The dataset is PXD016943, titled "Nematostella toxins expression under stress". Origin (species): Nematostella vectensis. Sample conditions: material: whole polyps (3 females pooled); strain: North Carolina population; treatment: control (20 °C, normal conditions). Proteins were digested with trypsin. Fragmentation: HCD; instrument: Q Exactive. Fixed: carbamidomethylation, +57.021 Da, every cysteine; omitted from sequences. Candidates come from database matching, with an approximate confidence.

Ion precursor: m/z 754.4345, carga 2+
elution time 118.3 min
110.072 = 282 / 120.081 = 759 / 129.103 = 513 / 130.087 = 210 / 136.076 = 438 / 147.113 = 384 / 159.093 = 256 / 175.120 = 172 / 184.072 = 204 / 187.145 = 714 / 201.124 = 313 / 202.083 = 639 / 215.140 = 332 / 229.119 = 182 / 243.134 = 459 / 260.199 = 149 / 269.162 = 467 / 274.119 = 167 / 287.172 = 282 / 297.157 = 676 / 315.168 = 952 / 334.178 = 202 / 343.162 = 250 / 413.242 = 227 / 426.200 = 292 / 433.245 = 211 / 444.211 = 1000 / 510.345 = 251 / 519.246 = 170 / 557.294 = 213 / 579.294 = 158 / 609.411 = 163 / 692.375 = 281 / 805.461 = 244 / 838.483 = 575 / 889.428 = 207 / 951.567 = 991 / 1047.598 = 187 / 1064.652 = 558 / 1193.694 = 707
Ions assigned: 110.072 imm. H | 129.103 y1-H2O | 130.087 y1-NH3 | 147.113 y1 | 184.072 b2-H2O | 187.145 internal TI-CO | 202.083 b2 | 215.140 internal TI | 243.134 internal IE | 260.199 y2 | 287.172 a3 | 297.157 b3-H2O | 315.168 b3 | 343.162 internal IND | 426.200 b4-H2O | 444.211 b4 | 510.345 y4 | 557.294 b5 | 609.411 y5 | 838.483 y7 | 951.567 y8 | 1064.652 y9 | 1193.694 y10
Ranking:
1) (carb)-GTIEIINDVHLIK - highly likely, 85%
Monoisotopic mass: 1506.8406 Da
Error: +9.2 ppm
Bond coverage: 9 of 12
From protein: 60S acidic ribosomal protein P0 (NEMVEDRAFT_v1g237425, A7SQ36)
Taxon: Nematostella vectensis
Neutral mass: 1506.854 Da